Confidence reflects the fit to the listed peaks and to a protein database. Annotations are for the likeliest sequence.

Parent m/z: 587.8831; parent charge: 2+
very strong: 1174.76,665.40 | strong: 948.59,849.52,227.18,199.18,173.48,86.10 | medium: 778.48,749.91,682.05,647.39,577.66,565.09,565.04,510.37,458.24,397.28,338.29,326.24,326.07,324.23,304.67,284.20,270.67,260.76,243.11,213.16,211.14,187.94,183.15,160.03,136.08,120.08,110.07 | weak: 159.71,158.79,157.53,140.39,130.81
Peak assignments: 243.11: y2, 665.40: y6, 778.48: y7, 849.52: y8, 948.59: y9, 227.18: b2, 326.24: b3, 397.28: b4, 510.37: b5, 647.39: y6-H2O, 199.18: a2, 1174.76: prec, 183.15: internal IP-CO, 211.14: internal IP, 213.16: internal LV, 284.20: internal LVA, 324.23: internal IPL, 86.10: Imm-L/I, 110.07: Imm-H
Sequences that fit: {"LLVAIPLLVHS": 0.99}
Share of listed intensity explained: 74% | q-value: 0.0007 | Species: Homo sapiens | Precursor neutral mass: 1173.752 Da

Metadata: The sample was prepared from Homo sapiens. The sample: run type: fraction series; strain: SK-N-MC expressing HLA-A*02:01; material: cells; health: Ewing sarcoma; treatment: untreated; extract: HLA class I peptides (bb7.2 immunoprecipitation); fraction: 6. The peptides under study were measured in the absence of a protease digestion step. The measurements were made on Orbitrap Fusion.